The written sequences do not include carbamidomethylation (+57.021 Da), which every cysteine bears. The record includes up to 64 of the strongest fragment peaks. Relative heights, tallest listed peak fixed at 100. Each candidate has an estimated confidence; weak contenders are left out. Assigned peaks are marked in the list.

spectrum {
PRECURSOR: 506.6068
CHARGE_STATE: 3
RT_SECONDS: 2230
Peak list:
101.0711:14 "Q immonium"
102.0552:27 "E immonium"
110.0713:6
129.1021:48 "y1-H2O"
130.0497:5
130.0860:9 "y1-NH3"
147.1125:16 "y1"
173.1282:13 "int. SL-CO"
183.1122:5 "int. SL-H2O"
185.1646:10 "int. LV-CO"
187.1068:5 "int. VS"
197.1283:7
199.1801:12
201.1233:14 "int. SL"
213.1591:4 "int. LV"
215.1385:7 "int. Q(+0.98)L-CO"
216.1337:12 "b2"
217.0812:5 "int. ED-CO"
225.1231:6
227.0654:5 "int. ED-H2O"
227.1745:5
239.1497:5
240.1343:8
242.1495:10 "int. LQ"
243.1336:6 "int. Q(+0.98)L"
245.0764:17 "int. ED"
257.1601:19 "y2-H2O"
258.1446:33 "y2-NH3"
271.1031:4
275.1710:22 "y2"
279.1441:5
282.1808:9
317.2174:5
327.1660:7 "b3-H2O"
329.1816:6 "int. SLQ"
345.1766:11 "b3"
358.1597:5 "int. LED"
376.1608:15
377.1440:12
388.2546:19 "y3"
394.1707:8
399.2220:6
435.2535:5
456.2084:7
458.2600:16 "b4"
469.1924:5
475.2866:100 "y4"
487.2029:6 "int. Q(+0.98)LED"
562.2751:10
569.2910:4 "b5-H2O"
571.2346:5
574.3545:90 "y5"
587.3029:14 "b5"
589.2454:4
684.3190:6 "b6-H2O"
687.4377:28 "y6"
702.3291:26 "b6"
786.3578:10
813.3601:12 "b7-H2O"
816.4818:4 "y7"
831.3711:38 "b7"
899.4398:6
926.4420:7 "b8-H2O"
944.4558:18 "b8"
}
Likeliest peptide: SKQ(+0.98)LEDELVSLQK
P(correct): 0.99
Theoretical neutral mass: 1516.7985 Da | Mass error: +0.1 ppm

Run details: The material is from Homo sapiens. Digestion was done with trypsin. Instrument: Q Exactive (fragmentation by HCD).